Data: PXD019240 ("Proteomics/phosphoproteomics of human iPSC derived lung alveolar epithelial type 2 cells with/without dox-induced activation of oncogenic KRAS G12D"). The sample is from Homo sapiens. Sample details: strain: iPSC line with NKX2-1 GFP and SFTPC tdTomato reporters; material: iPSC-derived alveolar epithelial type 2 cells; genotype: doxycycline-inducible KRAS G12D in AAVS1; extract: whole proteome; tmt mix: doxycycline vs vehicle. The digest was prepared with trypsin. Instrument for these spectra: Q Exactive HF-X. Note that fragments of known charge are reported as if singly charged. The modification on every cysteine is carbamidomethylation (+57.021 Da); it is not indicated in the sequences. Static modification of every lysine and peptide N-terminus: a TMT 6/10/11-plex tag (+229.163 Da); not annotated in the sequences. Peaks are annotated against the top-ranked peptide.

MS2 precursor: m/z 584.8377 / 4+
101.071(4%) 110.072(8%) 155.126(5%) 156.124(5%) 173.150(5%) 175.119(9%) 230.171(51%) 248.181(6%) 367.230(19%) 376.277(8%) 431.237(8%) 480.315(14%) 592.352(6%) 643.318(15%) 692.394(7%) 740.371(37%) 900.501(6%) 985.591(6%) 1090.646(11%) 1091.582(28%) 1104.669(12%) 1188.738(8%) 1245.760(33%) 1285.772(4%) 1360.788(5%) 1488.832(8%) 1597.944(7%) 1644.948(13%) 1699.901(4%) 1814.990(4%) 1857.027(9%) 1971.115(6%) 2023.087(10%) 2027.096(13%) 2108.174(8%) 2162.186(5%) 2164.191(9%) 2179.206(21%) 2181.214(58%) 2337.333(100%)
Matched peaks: 376.28 y1 +K | 592.35 y3 +SE | 1188.74 y7 | 1245.76 y8 +G | 1360.79 y9 +D | 1644.95 y11 +RQ | 1857.03 y13 +PD | 367.23 b1 +H | 480.32 b2 +L | 692.39 b4 +PD | 1091.58 b7 +RQD | 1814.99 b13-NH3 | 101.07 Imm-Q | 110.07 Imm-H | 230.17 tag ion
Interpretation: HLPDRQDGPAAKSEK - confident, 99%
Mods: only the fixed ones | Chemical formula: C93[13C]12H173N26[15N]3O30 | Matched intensity: 37% | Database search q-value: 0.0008 | Species: Homo sapiens | Observed mass: 2335.322 Da